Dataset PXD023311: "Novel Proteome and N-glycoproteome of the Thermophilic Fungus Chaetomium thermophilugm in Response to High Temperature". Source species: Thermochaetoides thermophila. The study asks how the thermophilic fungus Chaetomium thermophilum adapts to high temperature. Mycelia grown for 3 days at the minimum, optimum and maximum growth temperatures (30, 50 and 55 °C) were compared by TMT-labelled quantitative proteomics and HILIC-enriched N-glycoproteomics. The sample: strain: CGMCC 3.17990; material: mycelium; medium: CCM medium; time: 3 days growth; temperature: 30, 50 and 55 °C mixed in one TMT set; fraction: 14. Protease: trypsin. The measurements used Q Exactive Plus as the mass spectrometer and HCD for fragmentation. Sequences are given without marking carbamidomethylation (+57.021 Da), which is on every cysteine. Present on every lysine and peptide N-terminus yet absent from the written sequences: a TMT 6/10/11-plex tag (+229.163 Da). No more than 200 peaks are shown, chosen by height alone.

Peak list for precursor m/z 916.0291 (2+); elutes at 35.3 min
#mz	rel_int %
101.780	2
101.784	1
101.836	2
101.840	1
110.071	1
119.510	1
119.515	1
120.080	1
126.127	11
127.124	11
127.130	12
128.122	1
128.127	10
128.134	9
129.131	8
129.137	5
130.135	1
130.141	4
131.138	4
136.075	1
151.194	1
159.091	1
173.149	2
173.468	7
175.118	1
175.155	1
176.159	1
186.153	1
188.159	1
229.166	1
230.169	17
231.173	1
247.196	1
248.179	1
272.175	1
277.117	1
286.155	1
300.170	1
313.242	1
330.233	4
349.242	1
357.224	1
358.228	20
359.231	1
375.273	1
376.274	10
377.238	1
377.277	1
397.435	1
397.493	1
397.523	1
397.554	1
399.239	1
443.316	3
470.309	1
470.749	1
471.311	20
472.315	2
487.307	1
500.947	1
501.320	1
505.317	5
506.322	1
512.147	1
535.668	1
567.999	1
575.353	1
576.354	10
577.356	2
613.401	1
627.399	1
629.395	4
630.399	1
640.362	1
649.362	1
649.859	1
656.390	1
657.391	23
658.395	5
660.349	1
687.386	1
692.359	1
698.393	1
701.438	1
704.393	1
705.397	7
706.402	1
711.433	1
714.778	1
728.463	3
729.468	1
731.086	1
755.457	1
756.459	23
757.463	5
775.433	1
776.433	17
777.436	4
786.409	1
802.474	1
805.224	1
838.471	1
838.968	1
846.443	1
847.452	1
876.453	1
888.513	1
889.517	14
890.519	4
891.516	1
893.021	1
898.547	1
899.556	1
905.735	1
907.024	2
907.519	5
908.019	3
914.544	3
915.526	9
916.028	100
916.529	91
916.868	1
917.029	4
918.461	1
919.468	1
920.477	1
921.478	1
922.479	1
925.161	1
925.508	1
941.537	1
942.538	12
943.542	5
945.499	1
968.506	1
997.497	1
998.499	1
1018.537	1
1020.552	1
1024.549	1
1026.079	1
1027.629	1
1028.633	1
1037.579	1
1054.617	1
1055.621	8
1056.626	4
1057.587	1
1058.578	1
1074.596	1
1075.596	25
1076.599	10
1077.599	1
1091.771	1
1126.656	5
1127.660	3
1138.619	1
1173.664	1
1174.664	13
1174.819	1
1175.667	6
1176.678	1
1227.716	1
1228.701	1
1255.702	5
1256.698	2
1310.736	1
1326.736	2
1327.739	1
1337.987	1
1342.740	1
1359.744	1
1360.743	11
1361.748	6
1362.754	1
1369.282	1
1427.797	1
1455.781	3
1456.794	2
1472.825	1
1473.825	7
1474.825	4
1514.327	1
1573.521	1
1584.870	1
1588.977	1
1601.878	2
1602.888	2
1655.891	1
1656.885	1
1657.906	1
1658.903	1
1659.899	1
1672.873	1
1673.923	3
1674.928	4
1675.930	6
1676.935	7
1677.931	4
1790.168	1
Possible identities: {"QLWVWLAEAEK": 0.99}
Formula: C82[13C]8H137N17[15N]2O21
Mass error: -0.5 ppm
Explained intensity: 86%
Backbone bonds with an ion: 10 of 10
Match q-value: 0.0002
From protein: Adenylosuccinate lyase (CTHT_0024020, G0S543)
Protein positions: 35-45
Taxon: Chaetomium thermophilum
Ions assigned:
| m/z | ion |
|---|---|
| 126.127 | tag reporter |
| 127.124 | tag reporter |
| 127.130 | tag reporter |
| 128.122 | tag reporter |
| 128.127 | tag reporter |
| 128.134 | tag reporter |
| 129.131 | tag reporter |
| 129.137 | tag reporter |
| 130.135 | tag reporter |
| 130.141 | tag reporter |
| 131.138 | tag reporter |
| 159.091 | imm(W) |
| 230.169 | tag ion |
| 231.173 | tag ion+i |
| 272.175 | int. LW-CO |
| 286.155 | int. WV |
| 300.170 | int. LW |
| 330.233 | a1 |
| 358.228 | b1 |
| 359.231 | b1+i |
| 376.274 | y1 |
| 377.277 | y1+i |
| 399.239 | int. LWV |
| 443.316 | a2 |
| 471.311 | b2 |
| 472.315 | b2+i |
| 487.307 | y2-H2O |
| 505.317 | y2 |
| 506.322 | y2+i |
| 576.354 | y3 |
| 577.356 | y3+i |
| 629.395 | a3 |
| 630.399 | a3+i |
| 640.362 | b3-NH3 |
| 657.391 | b3 |
| 658.395 | b3+i |
| 687.386 | y4-H2O |
| 705.397 | y4 |
| 706.402 | y4+i |
| 728.463 | a4 |
| 729.468 | a4+i |
| 756.459 | b4 |
| 757.463 | b4+i |
| 776.433 | y5 |
| 777.436 | y5+i |
| 889.517 | y6 |
| 890.519 | y6+i |
| 891.516 | y6+2i |
| 907.024 | precursor-H2O²⁺ |
| 907.519 | precursor-NH3²⁺ |
| 908.019 | precursor-NH3²⁺+i |
| 914.544 | a5 |
| 916.028 | precursor²⁺ |
| 916.529 | precursor²⁺+i |
| 917.029 | precursor²⁺+2i |
| 925.508 | b5-NH3 |
| 942.538 | b5 |
| 943.542 | b5+i |
| 1027.629 | a6 |
| 1028.633 | a6+i |
| 1055.621 | b6 |
| 1056.626 | b6+i |
| 1057.587 | y7-H2O |
| 1058.578 | y7-NH3 |
| 1075.596 | y7 |
| 1076.599 | y7+i |
| 1077.599 | y7+2i |
| 1126.656 | b7 |
| 1127.660 | b7+i |
| 1174.664 | y8 |
| 1175.667 | y8+i |
| 1176.678 | y8+2i |
| 1255.702 | b8 |
| 1256.698 | b8+i |
| 1326.736 | b9 |
| 1327.739 | b9+i |
| 1342.740 | y9-H2O |
| 1360.743 | y9 |
| 1361.748 | y9+i |
| 1362.754 | y9+2i |
| 1455.781 | b10 |
| 1456.794 | b10+i |
| 1473.825 | y10 |
| 1474.825 | y10+i |
Likely interfering peptide: FWETFGPITYAIR [z=2] - y1 175.118, b3 692.359, b6 997.497, y9 1037.579, y10 1138.619